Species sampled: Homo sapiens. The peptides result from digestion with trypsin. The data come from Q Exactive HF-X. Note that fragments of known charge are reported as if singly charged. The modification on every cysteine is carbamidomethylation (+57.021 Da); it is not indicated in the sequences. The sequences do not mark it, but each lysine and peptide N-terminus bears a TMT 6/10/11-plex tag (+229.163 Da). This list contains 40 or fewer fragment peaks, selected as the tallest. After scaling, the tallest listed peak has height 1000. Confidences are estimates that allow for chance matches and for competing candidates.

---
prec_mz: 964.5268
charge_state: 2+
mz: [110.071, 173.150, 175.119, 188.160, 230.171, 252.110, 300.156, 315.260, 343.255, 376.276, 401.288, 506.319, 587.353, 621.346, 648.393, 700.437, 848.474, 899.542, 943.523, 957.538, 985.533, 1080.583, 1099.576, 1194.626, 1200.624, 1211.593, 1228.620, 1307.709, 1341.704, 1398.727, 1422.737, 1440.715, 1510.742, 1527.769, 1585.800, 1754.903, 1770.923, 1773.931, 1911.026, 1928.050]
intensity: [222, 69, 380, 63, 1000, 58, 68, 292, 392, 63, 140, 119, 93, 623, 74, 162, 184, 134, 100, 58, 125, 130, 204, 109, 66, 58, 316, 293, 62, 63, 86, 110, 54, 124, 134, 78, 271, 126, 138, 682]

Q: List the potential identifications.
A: LYDLNHNEIGELIR
ID confidence: very strong

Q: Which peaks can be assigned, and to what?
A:
110.071	immonium H
175.119	y1+
230.171	tag ion
252.110	int(NH)
300.156	int(EIG)
315.260	a1+
343.255	b1+
401.288	y3+
506.319	b2+
587.353	y5+
621.346	b3+
700.437	y6+
848.474	b5+
943.523	y8+
957.538	a6+
985.533	b6+
1080.583	y9+
1099.576	b7+
1194.626	y10+
1200.624	a8+
1211.593	b8-NH3+
1228.620	b8+
1307.709	y11+
1341.704	b9+
1398.727	b10+
1422.737	y12+
1510.742	b11-NH3+
1527.769	b11+
1585.800	y13+
1928.050	prec+

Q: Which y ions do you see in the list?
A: y1, y3, y5, y6, y8, y9, y10, y11, y12 and y13.

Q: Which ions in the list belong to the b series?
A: b1, b2, b3, b5, b6, b7, b8, b9, b10 and b11.